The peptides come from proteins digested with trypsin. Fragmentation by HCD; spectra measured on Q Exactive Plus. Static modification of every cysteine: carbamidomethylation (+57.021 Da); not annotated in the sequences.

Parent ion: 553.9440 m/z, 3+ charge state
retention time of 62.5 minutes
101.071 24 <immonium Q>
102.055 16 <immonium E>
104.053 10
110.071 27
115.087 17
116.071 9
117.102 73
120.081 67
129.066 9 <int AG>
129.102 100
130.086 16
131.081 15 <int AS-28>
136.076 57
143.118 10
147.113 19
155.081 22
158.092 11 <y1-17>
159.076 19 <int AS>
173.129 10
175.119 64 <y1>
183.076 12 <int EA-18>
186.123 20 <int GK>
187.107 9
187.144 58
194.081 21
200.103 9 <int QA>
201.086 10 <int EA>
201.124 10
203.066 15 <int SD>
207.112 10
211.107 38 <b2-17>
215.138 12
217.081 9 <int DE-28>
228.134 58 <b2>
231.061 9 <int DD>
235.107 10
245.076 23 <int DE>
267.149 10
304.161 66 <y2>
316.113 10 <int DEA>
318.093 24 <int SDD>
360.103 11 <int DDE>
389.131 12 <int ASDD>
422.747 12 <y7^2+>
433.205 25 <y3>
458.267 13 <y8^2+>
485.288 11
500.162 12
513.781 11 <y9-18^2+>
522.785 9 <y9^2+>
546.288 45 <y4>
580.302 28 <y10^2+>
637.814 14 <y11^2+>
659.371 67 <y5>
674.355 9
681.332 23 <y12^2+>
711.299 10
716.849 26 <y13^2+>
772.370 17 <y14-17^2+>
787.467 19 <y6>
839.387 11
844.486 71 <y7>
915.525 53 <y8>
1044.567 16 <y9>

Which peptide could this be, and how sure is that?
VQASDDEAGKLLEER - 0.99

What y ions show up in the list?
y1, y2, y3, y4, y5, y6, y7, y8, y9, y10, y11, y12 and y13.

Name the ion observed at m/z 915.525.
The ion observed at m/z 915.525 is y8. It represents the last 8 residues (AGKLLEER), charge 1+.

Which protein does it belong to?
Probable sugar phosphate/phosphate translocator At2g25520 (At2g25520, Q9SKJ7), residues 322 to 336 (shared; other genes: 1).